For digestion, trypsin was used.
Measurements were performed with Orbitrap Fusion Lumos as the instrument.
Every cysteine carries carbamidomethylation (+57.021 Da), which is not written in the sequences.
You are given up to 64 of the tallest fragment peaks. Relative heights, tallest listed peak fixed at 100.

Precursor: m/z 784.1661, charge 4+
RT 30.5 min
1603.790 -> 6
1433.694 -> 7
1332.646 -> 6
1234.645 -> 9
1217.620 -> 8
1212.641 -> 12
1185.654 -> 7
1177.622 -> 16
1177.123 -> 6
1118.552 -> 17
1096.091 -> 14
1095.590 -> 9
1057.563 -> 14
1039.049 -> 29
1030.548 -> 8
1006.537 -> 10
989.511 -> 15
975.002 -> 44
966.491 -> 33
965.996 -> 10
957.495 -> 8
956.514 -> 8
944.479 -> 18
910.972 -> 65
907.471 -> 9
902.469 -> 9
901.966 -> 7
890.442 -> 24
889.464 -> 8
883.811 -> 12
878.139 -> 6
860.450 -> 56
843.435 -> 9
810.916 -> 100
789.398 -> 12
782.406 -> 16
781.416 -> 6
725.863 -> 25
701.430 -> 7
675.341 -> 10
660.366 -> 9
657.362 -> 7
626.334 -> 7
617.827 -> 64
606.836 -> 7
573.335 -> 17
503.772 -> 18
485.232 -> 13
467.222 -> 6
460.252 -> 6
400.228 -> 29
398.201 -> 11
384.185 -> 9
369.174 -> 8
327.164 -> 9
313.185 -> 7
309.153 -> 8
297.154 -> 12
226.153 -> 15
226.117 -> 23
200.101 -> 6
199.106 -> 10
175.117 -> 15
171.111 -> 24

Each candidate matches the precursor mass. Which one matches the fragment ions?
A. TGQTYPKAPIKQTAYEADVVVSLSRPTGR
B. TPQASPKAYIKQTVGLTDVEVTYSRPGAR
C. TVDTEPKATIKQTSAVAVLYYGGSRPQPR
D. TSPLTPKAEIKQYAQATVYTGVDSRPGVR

Choose B, TPQASPKAYIKQTVGLTDVEVTYSRPGAR.

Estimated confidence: confident, 99%
Marked peaks:
mz,ion
171.111,a2
175.117,y1
199.106,b2
200.101,int QA
226.117,int PQ
226.153,int PK
297.154,int PQA
309.153,b3-H2O
313.185,int SPK
327.164,b3
384.185,int PQAS
398.201,b4
400.228,y4
460.252,int PKAY
467.222,b5-H2O
485.232,b5
503.772,y9^2
573.335,int PKAYI
617.827,y11^2
626.334,y6-NH3
657.362,b12^2
675.341,y12^2
701.430,int PKAYIK
725.863,y13^2
781.416,b8
782.406,y14^2
789.398,y7-NH3
810.916,y15^2
860.450,y16^2
883.811,y24^3
889.464,y8-H2O
890.442,y8-NH3
901.966,y17-H2O^2
902.469,y17-H2O^2 13C
907.471,y8
910.972,y17^2
944.479,b9
965.996,y18-H2O^2
966.491,y18-NH3^2
975.002,y18^2
989.511,y9-NH3
1006.537,y9
1039.049,y19^2
1057.563,b10
1095.590,y20^2
1096.091,y20^2 13C
1118.552,y10-NH3
1177.123,y21^2
1177.622,y21^2 13C
1185.654,b11
1212.641,y22^2
1217.620,y11-NH3
1234.645,y11
1332.646,y12-NH3
1433.694,y13-NH3
1603.790,y15-NH3